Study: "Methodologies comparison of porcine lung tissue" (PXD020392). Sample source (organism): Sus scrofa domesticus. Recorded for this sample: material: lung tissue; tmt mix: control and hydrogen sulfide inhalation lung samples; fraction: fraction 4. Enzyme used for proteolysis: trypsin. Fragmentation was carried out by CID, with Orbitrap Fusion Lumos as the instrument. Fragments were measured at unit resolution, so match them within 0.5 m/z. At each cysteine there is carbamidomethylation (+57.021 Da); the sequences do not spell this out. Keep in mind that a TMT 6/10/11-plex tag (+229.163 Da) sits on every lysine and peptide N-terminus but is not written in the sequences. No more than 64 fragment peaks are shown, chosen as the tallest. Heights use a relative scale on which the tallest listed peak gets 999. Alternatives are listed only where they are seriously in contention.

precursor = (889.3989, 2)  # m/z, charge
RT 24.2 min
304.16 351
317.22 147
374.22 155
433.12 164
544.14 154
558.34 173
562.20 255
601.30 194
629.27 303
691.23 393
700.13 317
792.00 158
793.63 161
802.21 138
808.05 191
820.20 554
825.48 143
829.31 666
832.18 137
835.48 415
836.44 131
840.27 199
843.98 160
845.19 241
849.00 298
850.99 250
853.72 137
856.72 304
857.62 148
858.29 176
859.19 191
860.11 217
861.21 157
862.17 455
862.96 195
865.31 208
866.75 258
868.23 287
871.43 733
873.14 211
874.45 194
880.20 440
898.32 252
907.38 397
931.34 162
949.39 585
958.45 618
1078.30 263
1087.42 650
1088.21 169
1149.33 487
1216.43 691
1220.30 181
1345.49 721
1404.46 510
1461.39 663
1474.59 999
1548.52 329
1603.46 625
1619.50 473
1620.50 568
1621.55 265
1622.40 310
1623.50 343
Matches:
- SGPSAAEEEEEEER (prob. 99%)
Monoisotopic mass: 1776.7853 Da; Mass error: -1.1 ppm; Explained intensity: 55%; Backbone bonds with an ion: 12 of 13; Order not fixed by the main ion series: P3-S4
Peak identities: 304.16 = y_2 | 317.22 = b_1 | 374.22 = b_2 | 433.12 = y_3 | 544.14 = y_4-H2O | 558.34 = b_4 | 562.20 = y_4 | 601.30 = a_5 | 629.27 = b_5 | 691.23 = y_5 | 700.13 = b_6 | 802.21 = y_6-H2O | 820.20 = y_6 | 829.31 = b_7 | 880.20 = parent-H2O²⁺ | 931.34 = y_7-H2O | 949.39 = y_7 | 958.45 = b_8 | 1078.30 = y_8 | 1087.42 = b_9 | 1149.33 = y_9 | 1216.43 = b_10 | 1220.30 = y_10 | 1345.49 = b_11 | 1404.46 = y_12 | 1461.39 = y_13 | 1474.59 = b_12 | 1603.46 = b_13